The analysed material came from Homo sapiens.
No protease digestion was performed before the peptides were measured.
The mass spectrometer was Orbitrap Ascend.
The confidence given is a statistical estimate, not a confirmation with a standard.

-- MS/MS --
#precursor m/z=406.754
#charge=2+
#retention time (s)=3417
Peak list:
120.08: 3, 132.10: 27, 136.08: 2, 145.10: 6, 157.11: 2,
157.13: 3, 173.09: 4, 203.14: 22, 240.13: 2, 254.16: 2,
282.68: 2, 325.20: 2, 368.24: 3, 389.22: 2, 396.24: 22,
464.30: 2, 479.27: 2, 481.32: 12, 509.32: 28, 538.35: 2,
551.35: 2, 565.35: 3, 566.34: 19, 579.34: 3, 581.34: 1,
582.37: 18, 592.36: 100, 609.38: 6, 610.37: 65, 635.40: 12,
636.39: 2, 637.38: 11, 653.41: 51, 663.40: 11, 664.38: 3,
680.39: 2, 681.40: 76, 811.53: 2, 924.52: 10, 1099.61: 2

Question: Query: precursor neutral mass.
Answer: 811.493 Da, the result of (m/z minus 1.00728) times 2.

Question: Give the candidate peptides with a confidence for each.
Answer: RPAALTAL
Probability: 0.99

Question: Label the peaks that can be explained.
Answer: 592.36 b6-H2O, 681.40 b7, 610.37 b6, 653.41 a7, 509.32 b5, 132.10 y1, 396.24 b4, 203.14 y2, 582.37 a6, 481.32 a5, 663.40 b7-H2O, 145.10 internal TA-CO, 173.09 internal TA, 368.24 a4, 664.38 b7-NH3, 325.20 b3, 254.16 b2, 240.13 internal PAA

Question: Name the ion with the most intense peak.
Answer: The peak at m/z 592.36 comes from b6-H2O, that is, the first 6 residues (RPAALT), charge 1+ after loss of water.

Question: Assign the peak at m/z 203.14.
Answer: m/z 203.14: y2, the last 2 residues (AL), charge 1+.